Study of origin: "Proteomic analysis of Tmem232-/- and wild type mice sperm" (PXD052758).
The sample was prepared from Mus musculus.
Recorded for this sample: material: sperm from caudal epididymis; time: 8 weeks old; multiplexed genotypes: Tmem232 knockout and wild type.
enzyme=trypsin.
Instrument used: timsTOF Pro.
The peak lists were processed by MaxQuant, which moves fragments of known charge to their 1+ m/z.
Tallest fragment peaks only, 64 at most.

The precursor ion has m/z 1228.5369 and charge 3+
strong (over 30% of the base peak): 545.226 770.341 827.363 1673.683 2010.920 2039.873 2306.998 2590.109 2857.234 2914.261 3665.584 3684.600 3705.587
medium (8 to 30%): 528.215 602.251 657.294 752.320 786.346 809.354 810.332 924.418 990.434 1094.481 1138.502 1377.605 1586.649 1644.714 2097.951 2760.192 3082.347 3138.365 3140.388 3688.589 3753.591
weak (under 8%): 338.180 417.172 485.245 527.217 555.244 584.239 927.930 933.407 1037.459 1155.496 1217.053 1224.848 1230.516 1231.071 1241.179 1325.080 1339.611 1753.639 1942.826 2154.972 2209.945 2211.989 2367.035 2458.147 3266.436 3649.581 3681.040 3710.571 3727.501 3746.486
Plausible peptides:
1. GSQGSQGPAGPP[Oxidation]GP[Oxidation]P[Oxidation]GPP[Oxidation]GPP[Oxidation]GVSGGGYDFGFEGDFYR, probability 70%
Precursor neutral mass: 3682.589 Da
What each peak is: 338.180: y(2), 417.172: b(5), 485.245: y(3), 527.217: b(6)-H2O, 545.226: b(6), 584.239: b(7)-H2O, 602.251: b(7), 657.294: y(5), 752.320: b(9)-H2O, 770.341: b(9), 786.346: y(6), 809.354: b(10)-H2O, 810.332: b(10)-NH3, 827.363: b(10), 924.418: b(11), 933.407: y(7), 990.434: y(8), 1037.459: b(12), 1094.481: b(13), 1230.516: y(24)-NH3^2, 1377.605: b(16), 1586.649: y(14), 1644.714: b(19), 1673.683: y(15), 1942.826: y(18), 2010.920: b(23), 2039.873: y(19), 2097.951: b(24), 2154.972: b(25), 2209.945: y(21), 2211.989: b(26), 2306.998: y(22), 2590.109: y(25), 2760.192: y(27), 2857.234: y(28), 2914.261: y(29), 3082.347: y(31)